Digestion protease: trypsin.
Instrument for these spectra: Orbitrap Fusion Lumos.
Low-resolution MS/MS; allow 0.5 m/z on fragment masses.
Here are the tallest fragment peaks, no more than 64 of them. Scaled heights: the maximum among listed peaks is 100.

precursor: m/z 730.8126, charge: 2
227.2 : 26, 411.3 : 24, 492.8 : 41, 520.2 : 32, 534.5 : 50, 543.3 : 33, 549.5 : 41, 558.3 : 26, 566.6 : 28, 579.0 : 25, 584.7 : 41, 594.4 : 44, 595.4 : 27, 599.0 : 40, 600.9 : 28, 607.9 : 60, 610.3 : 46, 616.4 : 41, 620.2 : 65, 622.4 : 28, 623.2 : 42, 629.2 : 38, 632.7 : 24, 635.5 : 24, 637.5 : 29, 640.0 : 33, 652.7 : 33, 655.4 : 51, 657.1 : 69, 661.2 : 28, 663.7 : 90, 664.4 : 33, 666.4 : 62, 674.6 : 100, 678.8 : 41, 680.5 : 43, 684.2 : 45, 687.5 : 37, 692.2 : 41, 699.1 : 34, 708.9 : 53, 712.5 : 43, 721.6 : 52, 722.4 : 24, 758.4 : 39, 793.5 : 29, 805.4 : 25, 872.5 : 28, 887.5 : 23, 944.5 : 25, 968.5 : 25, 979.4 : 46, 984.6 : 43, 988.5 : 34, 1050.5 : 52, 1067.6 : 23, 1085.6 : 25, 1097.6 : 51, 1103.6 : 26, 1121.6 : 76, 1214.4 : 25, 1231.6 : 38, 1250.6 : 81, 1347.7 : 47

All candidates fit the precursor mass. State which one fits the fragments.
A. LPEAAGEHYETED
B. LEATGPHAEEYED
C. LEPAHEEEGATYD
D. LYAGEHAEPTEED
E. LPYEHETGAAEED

A; LPEAAGEHYETED.

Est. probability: 0.99
Interpreted peaks:
* 411.3 = b4
* 549.5 = b10++
* 674.6 = y12++
* 793.5 = y6
* 805.4 = b8
* 968.5 = b9
* 979.4 = y8
* 1050.5 = y9
* 1097.6 = b10
* 1103.6 = y10-H2O
* 1121.6 = y10
* 1250.6 = y11
* 1347.7 = y12